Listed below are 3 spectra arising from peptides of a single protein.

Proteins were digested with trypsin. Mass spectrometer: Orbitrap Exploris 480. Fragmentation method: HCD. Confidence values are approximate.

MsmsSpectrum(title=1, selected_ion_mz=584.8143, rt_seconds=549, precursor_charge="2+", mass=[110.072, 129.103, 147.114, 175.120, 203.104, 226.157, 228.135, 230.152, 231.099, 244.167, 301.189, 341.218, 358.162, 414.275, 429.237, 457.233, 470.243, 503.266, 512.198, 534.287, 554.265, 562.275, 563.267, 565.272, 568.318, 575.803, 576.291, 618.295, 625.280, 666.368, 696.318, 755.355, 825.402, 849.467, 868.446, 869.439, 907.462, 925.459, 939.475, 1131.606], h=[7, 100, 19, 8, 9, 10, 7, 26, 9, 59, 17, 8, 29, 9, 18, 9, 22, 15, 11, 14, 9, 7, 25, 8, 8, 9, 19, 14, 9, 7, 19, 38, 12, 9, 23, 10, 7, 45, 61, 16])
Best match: TKALHDAGMPK (prob. 0.99)
Fragment ions: 147.114 [y1]; 244.167 [y2]; 503.266 [y5]; 618.295 [y6]; 755.355 [y7]; 868.446 [y8]; 939.475 [y9]; 470.243 [y9(2+)]; 534.287 [y10(2+)]; 230.152 [b2]; 301.189 [b3]; 414.275 [b4]; 666.368 [b6]; 925.459 [b9]; 129.103 [y1-H2O]; 226.157 [y2-H2O]; 907.462 [b9-H2O]; 575.803 [prec-H2O(2+)]; 576.291 [prec-NH3(2+)]; 110.072 [imm(H)]

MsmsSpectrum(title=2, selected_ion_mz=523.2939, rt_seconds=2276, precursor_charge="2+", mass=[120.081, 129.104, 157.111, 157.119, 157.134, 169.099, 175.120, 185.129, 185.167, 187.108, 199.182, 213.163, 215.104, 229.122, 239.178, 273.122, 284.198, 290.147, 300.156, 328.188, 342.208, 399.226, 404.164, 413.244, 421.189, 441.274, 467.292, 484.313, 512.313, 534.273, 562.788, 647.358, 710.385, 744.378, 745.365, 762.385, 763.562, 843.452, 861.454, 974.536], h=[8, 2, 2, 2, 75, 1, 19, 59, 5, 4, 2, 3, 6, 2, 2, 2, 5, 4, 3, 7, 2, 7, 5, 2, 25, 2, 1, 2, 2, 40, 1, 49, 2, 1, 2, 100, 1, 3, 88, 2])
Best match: ALVDLIMDR (prob. 0.99)
Fragment ions: 175.120 [y1]; 290.147 [y2]; 421.189 [y3]; 534.273 [y4]; 647.358 [y5]; 762.385 [y6]; 861.454 [y7]; 974.536 [y8]; 185.129 [b2]; 284.198 [b3]; 399.226 [b4]; 512.313 [b5]; 157.111 [y1-H2O]; 273.122 [y2-NH3]; 404.164 [y3-NH3]; 744.378 [y6-H2O]; 745.365 [y6-NH3]; 843.452 [y7-H2O]; 157.134 [a2]; 484.313 [a5]; 185.167 [LV-CO internal]; 187.108 [VD-CO internal]; 213.163 [LV internal]; 215.104 [VD internal]; 328.188 [LVD internal]; 441.274 [LVDL internal]

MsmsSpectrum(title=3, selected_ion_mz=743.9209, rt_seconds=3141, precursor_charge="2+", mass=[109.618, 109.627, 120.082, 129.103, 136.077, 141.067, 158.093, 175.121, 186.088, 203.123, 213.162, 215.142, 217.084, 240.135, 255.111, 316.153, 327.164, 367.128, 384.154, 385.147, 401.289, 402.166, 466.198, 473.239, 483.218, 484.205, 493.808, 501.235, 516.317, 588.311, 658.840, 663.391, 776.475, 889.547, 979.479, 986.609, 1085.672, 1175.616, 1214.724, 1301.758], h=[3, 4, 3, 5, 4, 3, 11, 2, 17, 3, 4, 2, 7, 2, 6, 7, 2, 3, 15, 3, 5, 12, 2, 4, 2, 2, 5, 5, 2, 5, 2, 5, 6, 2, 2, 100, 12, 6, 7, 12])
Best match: NASEVPLLFDLLR (prob. 0.99)
Fragment ions: 175.121 [y1]; 401.289 [y3]; 516.317 [y4]; 663.391 [y5]; 776.475 [y6]; 889.547 [y7]; 986.609 [y8]; 493.808 [y8(2+)]; 1085.672 [y9]; 1214.724 [y10]; 1301.758 [y11]; 186.088 [b2]; 402.166 [b4]; 501.235 [b5]; 255.111 [b3-H2O]; 384.154 [b4-H2O]; 483.218 [b5-H2O]; 484.205 [b5-NH3]; 158.093 [a2]; 473.239 [a5]; 217.084 [SE internal]; 316.153 [SEV internal]; 120.082 [imm(F)]

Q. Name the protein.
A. Pre-heme d1 synthase (ahbC, A0A4V0YR99, Solidesulfovibrio carbinolicus).

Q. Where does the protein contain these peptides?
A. NASEVPLLFDLLR (190-202), ALVDLIMDR (235-243), TKALHDAGMPK (244-254).

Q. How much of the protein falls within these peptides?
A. Sequence coverage is 8% (33 of 395 residues).